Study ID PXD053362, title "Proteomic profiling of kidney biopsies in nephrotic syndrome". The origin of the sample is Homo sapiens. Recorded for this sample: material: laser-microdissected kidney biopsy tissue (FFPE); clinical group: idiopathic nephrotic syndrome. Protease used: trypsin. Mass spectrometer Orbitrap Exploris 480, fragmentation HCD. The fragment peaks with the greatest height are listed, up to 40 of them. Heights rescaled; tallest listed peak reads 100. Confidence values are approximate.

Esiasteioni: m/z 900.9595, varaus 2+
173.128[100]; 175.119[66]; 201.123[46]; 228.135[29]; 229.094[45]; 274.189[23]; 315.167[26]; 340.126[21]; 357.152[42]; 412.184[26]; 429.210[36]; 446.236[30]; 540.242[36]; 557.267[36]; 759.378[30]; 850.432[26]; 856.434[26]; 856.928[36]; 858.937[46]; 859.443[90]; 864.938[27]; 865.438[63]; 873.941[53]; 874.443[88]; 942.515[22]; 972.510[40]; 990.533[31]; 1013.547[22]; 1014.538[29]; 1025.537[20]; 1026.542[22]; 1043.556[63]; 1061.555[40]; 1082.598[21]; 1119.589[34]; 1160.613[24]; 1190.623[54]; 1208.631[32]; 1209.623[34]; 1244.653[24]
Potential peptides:
1) SLNNQFASFIDK[+162.0528]VR: 90%
Molecular formula: C79H125N21O27
Calculated monoisotopic mass: 1799.9054 Da
Precursor mass error: -0.5 ppm
From protein: Keratin, type II cytoskeletal 1 (KRT1, P04264)
Precursor neutral mass: 1799.904 Da
Order taken from the database: S1-L2, F6-A7, S8-K12
Peak annotations:
173.128	a2
175.119	y1
201.123	b2
274.189	y2
315.167	b3
357.152	int NNQ
412.184	b4-NH3
429.210	b4
540.242	b5-NH3
557.267	b5
1026.542	y7
1244.653	y9